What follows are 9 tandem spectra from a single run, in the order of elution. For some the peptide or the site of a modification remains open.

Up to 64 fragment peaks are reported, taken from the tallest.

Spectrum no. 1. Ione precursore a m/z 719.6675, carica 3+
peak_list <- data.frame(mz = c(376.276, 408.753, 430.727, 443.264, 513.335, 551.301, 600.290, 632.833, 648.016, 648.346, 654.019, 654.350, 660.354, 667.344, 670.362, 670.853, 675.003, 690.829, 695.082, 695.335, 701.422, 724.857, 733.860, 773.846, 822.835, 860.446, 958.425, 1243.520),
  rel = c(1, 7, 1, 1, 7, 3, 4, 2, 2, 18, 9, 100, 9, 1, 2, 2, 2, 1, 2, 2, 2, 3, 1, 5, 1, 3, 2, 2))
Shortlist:
  (+229.16)-NK(+229.16)N(+0.98)S(+79.97)TDYS(+79.97)DHK(+229.16), probability 0.60
  (+229.16)-N(+0.98)K(+229.16)NS(+79.97)TDYS(+79.97)DHK(+229.16), probability 0.10
  none of these, probability 0.30
Ion assignments (top candidate):
y1 376.276
y2 513.335
y5 958.425
b3^2+ 408.753
b6^2+ 600.290
b9^2+ 822.835
y5-H3PO4 860.446
y5-H3PO4^2+ 430.727
y8-H3PO4 1243.520
b4-H3PO4^2+ 443.264
b6-H3PO4^2+ 551.301
b7-H3PO4^2+ 632.833
b9-H3PO4^2+ 773.846

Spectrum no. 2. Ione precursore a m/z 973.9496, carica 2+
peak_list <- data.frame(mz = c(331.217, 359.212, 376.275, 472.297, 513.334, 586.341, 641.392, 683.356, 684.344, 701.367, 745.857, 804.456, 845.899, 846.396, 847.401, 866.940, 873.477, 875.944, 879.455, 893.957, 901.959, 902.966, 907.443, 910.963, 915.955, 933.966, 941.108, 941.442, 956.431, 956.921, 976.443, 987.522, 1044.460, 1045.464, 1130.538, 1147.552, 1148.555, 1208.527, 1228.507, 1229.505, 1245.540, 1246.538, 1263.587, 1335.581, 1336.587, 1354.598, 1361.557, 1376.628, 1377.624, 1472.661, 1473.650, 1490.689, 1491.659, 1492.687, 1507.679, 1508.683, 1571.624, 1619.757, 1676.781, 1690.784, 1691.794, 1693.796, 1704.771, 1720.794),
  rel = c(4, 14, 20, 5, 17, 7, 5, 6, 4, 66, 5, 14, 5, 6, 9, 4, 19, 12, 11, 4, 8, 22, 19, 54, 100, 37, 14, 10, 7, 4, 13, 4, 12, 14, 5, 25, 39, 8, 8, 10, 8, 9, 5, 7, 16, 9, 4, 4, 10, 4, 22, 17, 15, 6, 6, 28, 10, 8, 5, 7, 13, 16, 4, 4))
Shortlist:
  (+229.16)-ELNDC(+57.02)NS(+79.97)YQHK(+229.16) at M+1, probability 0.99
Chemical formula: C73[13C]8H127N20[15N]2O29PS
Share of listed intensity explained: 37%
Species: Plasmodium falciparum
Ion assignments:
y1 376.275
y2 513.334
y3 641.392
y4 804.456
b1 359.212
b2 472.297
b3 586.341
b4 701.367
y5-H3PO4 873.477
y6-H3PO4 987.522
y7-H3PO4 1147.552
y7-NH3 1228.507
y9-H3PO4 1376.628
b4-H2O 683.356
b4-NH3 684.344
b7-H3PO4 1044.460
b9-H3PO4 1335.581
a1 331.217
b7-H3PO4 13C 1045.464
y7-H3PO4 13C 1148.555
y7-NH3 13C 1229.505
b9-H3PO4 13C 1336.587
y9-H3PO4 13C 1377.624

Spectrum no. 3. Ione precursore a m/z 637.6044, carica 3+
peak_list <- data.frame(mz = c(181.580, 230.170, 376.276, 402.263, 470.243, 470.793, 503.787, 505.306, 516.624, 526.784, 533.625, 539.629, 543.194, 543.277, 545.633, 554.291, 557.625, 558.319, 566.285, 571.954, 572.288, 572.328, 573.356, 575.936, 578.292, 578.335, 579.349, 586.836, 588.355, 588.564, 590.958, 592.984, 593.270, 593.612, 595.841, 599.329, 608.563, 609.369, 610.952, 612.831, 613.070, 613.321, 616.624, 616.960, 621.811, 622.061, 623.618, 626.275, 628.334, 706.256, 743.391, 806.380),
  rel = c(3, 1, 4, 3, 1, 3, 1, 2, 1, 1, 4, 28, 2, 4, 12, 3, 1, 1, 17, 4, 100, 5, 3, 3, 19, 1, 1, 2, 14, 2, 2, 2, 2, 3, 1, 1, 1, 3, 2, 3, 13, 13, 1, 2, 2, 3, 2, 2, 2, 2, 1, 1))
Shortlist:
  (+229.16)-K(+229.16)FS(+79.97)HS(+79.97)YSRNS(+79.97), probability 0.65
  (+229.16)-K(+229.16)FS(+79.97)HS(+79.97)YS(+79.97)RNS, probability 0.20
  none of these, probability 0.15
Ion assignments (top candidate):
y4 543.194
y5 706.256
b8^2+ 806.380
b3-H3PO4^2+ 402.263
b4-H3PO4^2+ 470.793
b5-H3PO4^2+ 554.291
cleaved tag 230.170

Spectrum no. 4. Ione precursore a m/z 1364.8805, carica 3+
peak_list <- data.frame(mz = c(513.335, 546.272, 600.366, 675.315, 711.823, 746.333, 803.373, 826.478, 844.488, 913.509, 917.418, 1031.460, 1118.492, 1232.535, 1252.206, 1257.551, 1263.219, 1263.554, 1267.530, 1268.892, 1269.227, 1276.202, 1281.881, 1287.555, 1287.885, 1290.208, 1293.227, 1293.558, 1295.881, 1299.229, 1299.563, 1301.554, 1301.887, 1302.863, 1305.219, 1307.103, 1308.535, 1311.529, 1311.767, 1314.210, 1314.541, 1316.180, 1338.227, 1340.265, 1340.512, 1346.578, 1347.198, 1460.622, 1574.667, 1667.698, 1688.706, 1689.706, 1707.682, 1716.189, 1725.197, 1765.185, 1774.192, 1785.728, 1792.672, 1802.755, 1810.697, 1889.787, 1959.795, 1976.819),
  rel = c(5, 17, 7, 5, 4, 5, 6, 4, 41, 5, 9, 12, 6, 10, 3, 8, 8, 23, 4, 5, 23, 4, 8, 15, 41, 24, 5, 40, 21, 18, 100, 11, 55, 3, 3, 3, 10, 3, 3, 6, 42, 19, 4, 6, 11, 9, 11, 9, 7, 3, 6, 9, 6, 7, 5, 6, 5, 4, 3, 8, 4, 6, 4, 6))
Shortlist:
  (+229.16)-NSDEQNNSNNNNNNSSSSNFC(+57.02)S(+79.97)NNNS(+79.97)PFSHK(+229.16) at M+1, probability 0.55
  (+229.16)-NSDEQNNSNNNNNNSSSS(+79.97)NFC(+57.02)SNNNS(+79.97)PFSHK(+229.16) at M+1, probability 0.15
  (+229.16)-NSDEQNNSNNNNNNSSS(+79.97)SNFC(+57.02)SNNNS(+79.97)PFSHK(+229.16) at M+1, probability 0.10
  (+229.16)-NSDEQNNSNNNNNNSS(+79.97)SSNFC(+57.02)SNNNS(+79.97)PFSHK(+229.16) at M+1, probability 0.10
Species: Plasmodium falciparum
Ion assignments (top candidate):
y2 513.335
y3 600.366
y5 844.488
b3 546.272
b4 675.315
b5 803.373
b6 917.418
b7 1031.460
b8 1118.492
b9 1232.535
b10 1346.578
b11 1460.622
b12 1574.667
b13 1688.706
b14 1802.755
b15 1889.787
b16 1976.819
y5-H2O 826.478
y6-H3PO4 913.509
y10-H3PO4^2+ 711.823
y12-NH3 1810.697
y20-H3PO4^2+ 1267.530
y28-NH3^2+ 1765.185
b14-NH3 1785.728
b16-NH3 1959.795
b13 13C 1689.706

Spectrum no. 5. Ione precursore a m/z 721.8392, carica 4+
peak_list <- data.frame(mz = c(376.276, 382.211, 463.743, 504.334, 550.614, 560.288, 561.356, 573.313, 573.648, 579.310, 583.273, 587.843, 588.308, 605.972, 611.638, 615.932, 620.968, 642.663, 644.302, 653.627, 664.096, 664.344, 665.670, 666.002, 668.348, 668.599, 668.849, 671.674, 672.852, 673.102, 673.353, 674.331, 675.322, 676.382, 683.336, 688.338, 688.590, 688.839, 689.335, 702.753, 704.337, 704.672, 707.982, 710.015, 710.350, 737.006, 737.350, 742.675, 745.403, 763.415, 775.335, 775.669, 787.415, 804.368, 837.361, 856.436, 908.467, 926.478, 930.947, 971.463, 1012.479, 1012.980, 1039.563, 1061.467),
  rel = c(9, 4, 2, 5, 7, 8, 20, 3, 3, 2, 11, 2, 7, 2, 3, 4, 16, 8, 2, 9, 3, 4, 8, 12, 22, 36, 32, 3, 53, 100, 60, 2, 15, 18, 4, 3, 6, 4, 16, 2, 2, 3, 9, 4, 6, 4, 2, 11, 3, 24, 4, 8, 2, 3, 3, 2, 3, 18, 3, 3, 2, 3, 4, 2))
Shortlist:
  (+229.16)-TNDNLS(+79.97)DK(+229.16)S(+79.97)HDIYSN(+0.98)GQK(+229.16), probability 0.90
Chemical formula: C107[13C]12H191N28[15N]3O47P2
Mass error: -0.7 ppm
Share of listed intensity explained: 26%
Species: Plasmodium falciparum
Ion assignments:
y1 376.276
y2 504.334
y3 561.356
y4 676.382
y5 763.415
y5^2+ 382.211
y6 926.478
y6^2+ 463.743
y7 1039.563
y11^3+ 605.972
b3 560.288
b4 674.331
b5 787.415
b11^3+ 615.932
b12^3+ 653.627
b13^2+ 1061.467
b13^3+ 707.982
b15^3+ 775.335
y5-H2O 745.403
b6-H3PO4 856.436
b7-H3PO4 971.463
b12-H3PO4^2+ 930.947
b13-H3PO4^2+ 1012.479
b15^3+ 13C 775.669
b13-H3PO4^2+ 13C 1012.980

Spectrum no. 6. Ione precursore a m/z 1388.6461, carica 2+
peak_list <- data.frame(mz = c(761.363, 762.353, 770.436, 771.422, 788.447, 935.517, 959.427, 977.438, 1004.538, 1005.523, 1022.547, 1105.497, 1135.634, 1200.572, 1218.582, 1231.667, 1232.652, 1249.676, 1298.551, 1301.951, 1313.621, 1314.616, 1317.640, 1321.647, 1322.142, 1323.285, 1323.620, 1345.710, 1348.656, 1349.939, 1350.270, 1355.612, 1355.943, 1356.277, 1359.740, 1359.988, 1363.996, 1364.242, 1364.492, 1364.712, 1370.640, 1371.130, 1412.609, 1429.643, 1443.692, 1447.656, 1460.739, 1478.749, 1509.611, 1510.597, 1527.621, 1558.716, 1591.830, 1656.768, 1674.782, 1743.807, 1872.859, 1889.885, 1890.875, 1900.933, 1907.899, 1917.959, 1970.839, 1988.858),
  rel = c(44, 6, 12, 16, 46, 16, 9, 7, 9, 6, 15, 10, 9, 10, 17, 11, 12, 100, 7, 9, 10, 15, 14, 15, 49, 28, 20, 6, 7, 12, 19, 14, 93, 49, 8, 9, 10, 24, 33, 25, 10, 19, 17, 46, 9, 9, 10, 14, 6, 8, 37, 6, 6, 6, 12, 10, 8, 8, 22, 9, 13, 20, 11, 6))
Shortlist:
  (+229.16)-NTSNDSEQIN(+0.98)NNLSFPNS(+79.97)NK(+229.16), probability 0.65
  (+229.16)-NTSNDSEQINN(+0.98)NLSFPNS(+79.97)NK(+229.16), probability 0.10
  (+229.16)-NTSNDSEQINNNLS(+79.97)FPNSNK(+229.16) at M+1, probability 0.05
  none of these, probability 0.20
Species: Plasmodium falciparum
Ion assignments (top candidate):
y10 1443.692
y11 1558.716
b5 761.363
b7 977.438
b8 1105.497
b9 1218.582
b11 1447.656
b13 1674.782
y5-H3PO4 770.436
y7-H3PO4 1004.538
y9-H3PO4 1231.667
y10-H3PO4 1345.710
y11-H3PO4 1460.739
y15-H3PO4 1917.959
b7-H2O 959.427
b9-H2O 1200.572
b11-H2O 1429.643
b13-H2O 1656.768
b14-H2O 1743.807
b15-H2O 1890.875

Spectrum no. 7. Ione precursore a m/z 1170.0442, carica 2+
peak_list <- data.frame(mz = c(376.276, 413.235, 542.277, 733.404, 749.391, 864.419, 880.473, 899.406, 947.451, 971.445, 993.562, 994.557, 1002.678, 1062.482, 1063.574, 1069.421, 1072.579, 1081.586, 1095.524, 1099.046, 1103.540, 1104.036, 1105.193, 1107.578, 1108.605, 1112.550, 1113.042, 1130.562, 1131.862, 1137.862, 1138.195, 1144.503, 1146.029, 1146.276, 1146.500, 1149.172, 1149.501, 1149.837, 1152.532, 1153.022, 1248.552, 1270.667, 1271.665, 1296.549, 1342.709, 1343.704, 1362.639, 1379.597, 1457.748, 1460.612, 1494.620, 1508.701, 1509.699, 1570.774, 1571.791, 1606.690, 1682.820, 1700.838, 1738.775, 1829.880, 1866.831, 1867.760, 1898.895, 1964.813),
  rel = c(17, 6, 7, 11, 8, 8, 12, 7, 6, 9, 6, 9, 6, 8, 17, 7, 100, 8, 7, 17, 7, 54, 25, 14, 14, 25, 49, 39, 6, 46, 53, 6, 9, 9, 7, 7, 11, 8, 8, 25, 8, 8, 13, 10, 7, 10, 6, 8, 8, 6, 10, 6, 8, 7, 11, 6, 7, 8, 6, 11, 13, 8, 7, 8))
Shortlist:
  (+229.16)-NS(+79.97)EENNAYNLFNNEK(+229.16) at M+1, probability 0.85
  none of these, probability 0.15
Chemical formula: C91[13C]8H151N24[15N]2O37P
Share of listed intensity explained: 11%
Species: Plasmodium falciparum
Ion assignments:
y1 376.276
y4 733.404
y5 880.473
y6 993.562
y8 1270.667
b2-H3PO4 413.235
b3-H3PO4 542.277
b6-H3PO4 899.406
y6 13C 994.557
y8 13C 1271.665

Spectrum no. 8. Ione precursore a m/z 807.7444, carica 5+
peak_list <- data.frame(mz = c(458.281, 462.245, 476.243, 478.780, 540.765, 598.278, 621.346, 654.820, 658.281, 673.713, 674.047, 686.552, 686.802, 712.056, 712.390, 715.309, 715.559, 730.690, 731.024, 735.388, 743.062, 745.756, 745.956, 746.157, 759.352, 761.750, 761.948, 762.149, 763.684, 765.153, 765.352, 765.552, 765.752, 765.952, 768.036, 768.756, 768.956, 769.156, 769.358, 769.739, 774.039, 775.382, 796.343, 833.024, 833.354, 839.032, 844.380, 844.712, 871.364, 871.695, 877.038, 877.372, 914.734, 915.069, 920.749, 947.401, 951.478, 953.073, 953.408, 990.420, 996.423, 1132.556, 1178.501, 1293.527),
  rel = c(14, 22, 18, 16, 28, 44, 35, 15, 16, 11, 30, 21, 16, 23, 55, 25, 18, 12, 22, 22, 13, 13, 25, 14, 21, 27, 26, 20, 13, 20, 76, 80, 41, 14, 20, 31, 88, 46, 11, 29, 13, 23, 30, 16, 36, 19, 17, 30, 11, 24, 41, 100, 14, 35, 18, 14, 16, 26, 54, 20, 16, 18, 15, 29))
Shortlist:
  (+229.16)-DLYNS(+79.97)FEDLNES(+79.97)S(+79.97)NDEDTLRHDNYFRK(+229.16), probability 0.50
  (+229.16)-DLYNS(+79.97)FEDLNES(+79.97)SNDEDT(+79.97)LRHDNYFRK(+229.16), probability 0.15
  (+229.16)-DLYNS(+79.97)FEDLNESS(+79.97)NDEDT(+79.97)LRHDNYFRK(+229.16), probability 0.15
  none of these, probability 0.20
Ion assignments (top candidate):
y5^2+ 478.780
y18^3+ 877.038
y19^3+ 914.734
y20^3+ 953.073
b2 458.281
b3 621.346
b4 735.388
b7 1178.501
b8 1293.527
b6-H3PO4 951.478
y18^3+ 13C 877.372
y19^3+ 13C 915.069
y20^3+ 13C 953.408

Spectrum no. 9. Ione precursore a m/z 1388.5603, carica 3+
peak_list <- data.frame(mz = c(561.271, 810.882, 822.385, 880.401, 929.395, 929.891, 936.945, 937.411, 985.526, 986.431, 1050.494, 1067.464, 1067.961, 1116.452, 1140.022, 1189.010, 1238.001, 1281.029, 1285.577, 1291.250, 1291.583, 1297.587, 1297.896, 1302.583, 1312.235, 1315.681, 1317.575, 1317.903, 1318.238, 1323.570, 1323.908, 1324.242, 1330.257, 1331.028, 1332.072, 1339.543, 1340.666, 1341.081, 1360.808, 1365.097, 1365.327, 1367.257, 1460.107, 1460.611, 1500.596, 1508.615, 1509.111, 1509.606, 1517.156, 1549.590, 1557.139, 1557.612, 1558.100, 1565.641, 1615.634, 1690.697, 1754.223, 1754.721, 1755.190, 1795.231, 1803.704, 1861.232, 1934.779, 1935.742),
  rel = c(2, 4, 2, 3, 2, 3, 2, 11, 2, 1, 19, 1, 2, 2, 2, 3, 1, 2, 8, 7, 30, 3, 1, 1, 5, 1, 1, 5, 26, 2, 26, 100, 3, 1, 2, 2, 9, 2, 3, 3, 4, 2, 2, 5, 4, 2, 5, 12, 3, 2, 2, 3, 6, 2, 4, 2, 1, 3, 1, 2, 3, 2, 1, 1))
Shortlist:
  (+229.16)-TDDFNDIPFNS(+79.97)DNEYIS(+79.97)S(+79.97)PEYMDHEQNTK(+229.16), probability 0.65
  (+229.16)-TDDFNDIPFNS(+79.97)DNEY(+79.97)ISS(+79.97)PEYMDHEQNTK(+229.16), probability 0.10
  none of these, probability 0.25
Ion assignments (top candidate):
y6 985.526
y11^2+ 810.882
b3 561.271
b5 822.385
b6 937.411
b7 1050.494
b12 1690.697
y22-H3PO4^2+ 1508.615
y22-H3PO4^2+ 13C 1509.111
y22-H3PO4^2+ 13C2 1509.606

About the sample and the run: The sample comes from Plasmodium falciparum 3D7. Sample conditions: strain: 3D7 DiCre PP7-HA:loxP; material: schizonts (saponin-lysed parasite pellet); medium: RPMI 1640 with Albumax II in human erythrocytes; extract: SMOAC phosphopeptide enrichment, basic reversed-phase fractionation; tmt channels: vehicle (DMSO) vs rapamycin-induced PP7 disruption, 5 each; fraction: fraction 4. Peptides were produced with trypsin as the protease. Acquisition: CID on Orbitrap Eclipse.